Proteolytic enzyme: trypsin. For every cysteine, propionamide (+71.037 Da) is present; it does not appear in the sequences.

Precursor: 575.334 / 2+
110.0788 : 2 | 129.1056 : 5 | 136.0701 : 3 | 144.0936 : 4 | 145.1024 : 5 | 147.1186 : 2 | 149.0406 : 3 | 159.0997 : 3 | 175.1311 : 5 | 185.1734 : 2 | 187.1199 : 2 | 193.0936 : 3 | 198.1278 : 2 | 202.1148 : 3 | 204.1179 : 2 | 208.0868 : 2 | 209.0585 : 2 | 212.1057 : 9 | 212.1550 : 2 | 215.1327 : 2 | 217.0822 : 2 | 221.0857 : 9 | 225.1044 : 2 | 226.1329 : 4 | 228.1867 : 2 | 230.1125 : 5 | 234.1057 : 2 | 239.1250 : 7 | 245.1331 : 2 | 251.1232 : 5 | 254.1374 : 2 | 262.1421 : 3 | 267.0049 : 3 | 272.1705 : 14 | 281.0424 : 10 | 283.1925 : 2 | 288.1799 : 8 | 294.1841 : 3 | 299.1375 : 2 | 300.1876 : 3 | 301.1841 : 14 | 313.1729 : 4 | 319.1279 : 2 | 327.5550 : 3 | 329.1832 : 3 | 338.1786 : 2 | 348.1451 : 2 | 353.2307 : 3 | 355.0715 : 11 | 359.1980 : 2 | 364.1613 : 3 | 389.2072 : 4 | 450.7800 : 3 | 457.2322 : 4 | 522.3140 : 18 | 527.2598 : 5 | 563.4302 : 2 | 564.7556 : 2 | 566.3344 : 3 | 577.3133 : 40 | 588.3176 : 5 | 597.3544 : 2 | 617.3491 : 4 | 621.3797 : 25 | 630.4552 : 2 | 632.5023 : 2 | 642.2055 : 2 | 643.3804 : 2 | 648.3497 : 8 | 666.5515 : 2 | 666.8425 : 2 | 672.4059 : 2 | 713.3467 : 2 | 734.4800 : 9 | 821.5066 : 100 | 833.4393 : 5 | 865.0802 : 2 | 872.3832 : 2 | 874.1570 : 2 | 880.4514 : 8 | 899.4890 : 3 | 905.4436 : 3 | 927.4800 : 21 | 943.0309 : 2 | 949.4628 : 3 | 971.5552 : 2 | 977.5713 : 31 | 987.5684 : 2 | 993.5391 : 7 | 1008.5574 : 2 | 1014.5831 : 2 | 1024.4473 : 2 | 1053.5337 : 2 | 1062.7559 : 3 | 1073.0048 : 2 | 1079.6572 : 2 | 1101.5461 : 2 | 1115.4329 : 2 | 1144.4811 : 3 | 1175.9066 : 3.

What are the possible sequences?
{"ATGVSLVIHPR": 0.99}

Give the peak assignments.
a3+	202.1148
b3-H2O+	212.1057
b3+	230.1125
y2+	272.1705
internal-VSL	300.1876
a4+	301.1841
b4+	329.1832
y4+	522.3140
prec-H2O++	566.3344
y5+	621.3797
y6+	734.4800
y7+	821.5066
y9+	977.5713

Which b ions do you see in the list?
b3 and b4.

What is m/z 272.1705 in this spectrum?
The peak at m/z 272.1705 is assigned to y2+, which represents the last 2 residues (PR), charge 1+.

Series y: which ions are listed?
y2, y4, y5, y6, y7 and y9.